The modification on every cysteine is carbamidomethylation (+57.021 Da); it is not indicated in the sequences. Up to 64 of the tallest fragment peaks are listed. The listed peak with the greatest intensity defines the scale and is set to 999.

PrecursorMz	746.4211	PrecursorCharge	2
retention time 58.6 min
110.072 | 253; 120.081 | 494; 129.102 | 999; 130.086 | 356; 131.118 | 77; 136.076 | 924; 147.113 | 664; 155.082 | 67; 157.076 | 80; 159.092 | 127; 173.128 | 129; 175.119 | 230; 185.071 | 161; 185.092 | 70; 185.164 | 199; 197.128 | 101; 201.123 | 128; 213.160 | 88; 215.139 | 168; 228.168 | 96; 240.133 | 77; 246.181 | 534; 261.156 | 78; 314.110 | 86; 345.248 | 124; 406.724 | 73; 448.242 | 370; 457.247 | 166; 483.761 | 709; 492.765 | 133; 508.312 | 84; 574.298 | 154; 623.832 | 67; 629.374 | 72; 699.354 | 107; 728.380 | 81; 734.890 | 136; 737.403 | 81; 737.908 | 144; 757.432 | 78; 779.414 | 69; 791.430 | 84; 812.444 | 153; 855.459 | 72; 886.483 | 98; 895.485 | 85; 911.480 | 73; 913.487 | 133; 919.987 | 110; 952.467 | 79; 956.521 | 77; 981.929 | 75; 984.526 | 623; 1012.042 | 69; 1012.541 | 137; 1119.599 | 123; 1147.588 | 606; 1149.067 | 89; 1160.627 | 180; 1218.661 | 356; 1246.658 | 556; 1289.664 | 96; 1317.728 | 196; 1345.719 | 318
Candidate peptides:
1. RAPSTWLTAYVVK (prob. 0.99)
Modifications: none
Elemental formula: C70H110N18O18
Bonds covered: 7 of 12
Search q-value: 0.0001
Source protein: Complement C3 (C3, P01024)
Position in protein: 1072-1084
Organism: Homo sapiens
Precursor neutral mass: 1490.828 Da
Residues whose order the peaks leave open: R1-W6
Peaks accounted for:
110.072 | 253 [?]; 120.081 | 494 [?]; 129.102 | 999 [y1-H2O]; 130.086 | 356 [y1-NH3]; 131.118 | 77 [?]; 136.076 | 924 [imm. Y]; 147.113 | 664 [y1]; 155.082 | 67 [?]; 157.076 | 80 [?]; 159.092 | 127 [imm. W]; 173.128 | 129 [?]; 175.119 | 230 [?]; 185.071 | 161 [?]; 185.092 | 70 [PS internal]; 185.164 | 199 [?]; 197.128 | 101 [LT-H2O internal]; 201.123 | 128 [?]; 213.160 | 88 [?]; 215.139 | 168 [LT internal]; 228.168 | 96 [y2-H2O]; 240.133 | 77 [?]; 246.181 | 534 [y2]; 261.156 | 78 [?]; 314.110 | 86 [?]; 345.248 | 124 [y3]; 406.724 | 73 [b7^2]; 448.242 | 370 [b8-H2O^2]; 457.247 | 166 [b8^2]; 483.761 | 709 [b9-H2O^2]; 492.765 | 133 [b9^2]; 508.312 | 84 [y4]; 574.298 | 154 [b10^2]; 623.832 | 67 [b11^2]; 629.374 | 72 [?]; 699.354 | 107 [b6]; 728.380 | 81 [?]; 734.890 | 136 [?]; 737.403 | 81 [?]; 737.908 | 144 [precursor-NH3^2]; 757.432 | 78 [?]; 779.414 | 69 [?]; 791.430 | 84 [?]; 812.444 | 153 [b7]; 855.459 | 72 [?]; 886.483 | 98 [?]; 895.485 | 85 [b8-H2O]; 911.480 | 73 [?]; 913.487 | 133 [b8]; 919.987 | 110 [?]; 952.467 | 79 [?]; 956.521 | 77 [?]; 981.929 | 75 [?]; 984.526 | 623 [b9]; 1012.042 | 69 [?]; 1012.541 | 137 [?]; 1119.599 | 123 [a10]; 1147.588 | 606 [b10]; 1149.067 | 89 [?]; 1160.627 | 180 [?]; 1218.661 | 356 [a11]; 1246.658 | 556 [b11]; 1289.664 | 96 [?]; 1317.728 | 196 [y12-H2O]; 1345.719 | 318 [b12]

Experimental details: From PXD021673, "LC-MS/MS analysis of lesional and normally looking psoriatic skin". Source organism: Homo sapiens. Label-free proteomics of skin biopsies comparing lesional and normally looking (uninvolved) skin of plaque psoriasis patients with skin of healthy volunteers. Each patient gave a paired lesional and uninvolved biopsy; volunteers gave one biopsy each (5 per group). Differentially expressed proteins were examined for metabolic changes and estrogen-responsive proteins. Sample conditions: material: healthy skin; clinical group: healthy volunteer. Proteins were cut into peptides with trypsin. The peptide ions were fragmented by HCD; the mass spectrometer was Q Exactive.